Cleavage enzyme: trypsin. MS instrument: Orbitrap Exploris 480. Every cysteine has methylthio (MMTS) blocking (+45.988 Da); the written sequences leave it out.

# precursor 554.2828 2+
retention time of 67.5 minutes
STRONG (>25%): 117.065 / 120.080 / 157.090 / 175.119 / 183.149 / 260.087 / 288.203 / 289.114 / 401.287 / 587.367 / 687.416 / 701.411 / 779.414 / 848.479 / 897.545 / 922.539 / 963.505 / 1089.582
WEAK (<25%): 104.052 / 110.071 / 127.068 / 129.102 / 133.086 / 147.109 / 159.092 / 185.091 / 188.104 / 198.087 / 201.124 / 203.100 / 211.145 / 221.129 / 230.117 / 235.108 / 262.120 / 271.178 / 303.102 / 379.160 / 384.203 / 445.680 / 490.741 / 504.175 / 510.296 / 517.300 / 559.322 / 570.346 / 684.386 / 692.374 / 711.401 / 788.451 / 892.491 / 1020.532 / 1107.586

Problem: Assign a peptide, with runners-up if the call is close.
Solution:
1. SGDFNWLLR | secure

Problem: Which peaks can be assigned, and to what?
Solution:
117.065 → a2
120.080 → immonium F
159.092 → immonium W
175.119 → y1
260.087 → b3
262.120 → internal FN
271.178 → y2-NH3
288.203 → y2
401.287 → y3
504.175 → b5-NH3
570.346 → y4-NH3
587.367 → y4
684.386 → y5-NH3
701.411 → y5
848.479 → y6
963.505 → y7
1020.532 → y8